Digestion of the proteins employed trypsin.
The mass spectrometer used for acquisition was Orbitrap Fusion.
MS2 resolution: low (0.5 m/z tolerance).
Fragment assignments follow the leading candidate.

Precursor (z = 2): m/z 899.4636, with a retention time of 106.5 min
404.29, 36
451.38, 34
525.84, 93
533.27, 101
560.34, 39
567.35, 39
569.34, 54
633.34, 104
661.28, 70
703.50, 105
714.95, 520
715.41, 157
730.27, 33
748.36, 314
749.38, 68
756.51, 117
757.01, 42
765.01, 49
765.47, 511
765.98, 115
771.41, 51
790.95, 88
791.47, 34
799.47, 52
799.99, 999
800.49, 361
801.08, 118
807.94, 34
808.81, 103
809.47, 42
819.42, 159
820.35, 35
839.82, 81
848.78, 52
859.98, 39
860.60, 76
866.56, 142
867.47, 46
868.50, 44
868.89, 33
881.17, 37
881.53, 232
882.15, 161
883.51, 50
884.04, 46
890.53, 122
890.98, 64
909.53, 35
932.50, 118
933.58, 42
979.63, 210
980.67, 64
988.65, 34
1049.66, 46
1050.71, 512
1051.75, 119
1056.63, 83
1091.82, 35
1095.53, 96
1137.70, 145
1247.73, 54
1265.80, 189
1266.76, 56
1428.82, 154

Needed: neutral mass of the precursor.
That works out to 1796.913 Da: (m/z − 1.00728) × 2.

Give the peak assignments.
533.27 y4
661.28 y5 +Q
748.36 y6 +S
819.42 y7 +A
932.50 y8 +L
1095.53 y9 +Y
404.29 b1 +[TMTpro]-V
703.50 b4 +ADI
866.56 b5 +Y
979.63 b6 +L
1050.71 b7 +A
1137.70 b8 +S
1265.80 b9 +Q
1428.82 b10 +Y
730.27 y6-H2O
1247.73 b9-H2O
890.53 prec-H2O++
749.38 y6 iso1
820.35 y7 iso1
867.47 b5 iso1
933.58 y8 iso1
980.67 b6 iso1
1051.75 b7 iso1
1266.76 b9 iso1

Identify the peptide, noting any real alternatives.
[TMTpro]-VADIYLASQYTSY, 0.99

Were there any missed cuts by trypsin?
Missed cleavages: none.

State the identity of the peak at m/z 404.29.
m/z 404.29 is due to b1, that is, the first residue (V), charge 1+.

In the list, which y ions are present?
y4, y5, y6, y7, y8 and y9.

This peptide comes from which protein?
Phospholipase B-like (PLBD1, F6TC57), residues 494 to 506 (shared; other genes: 1).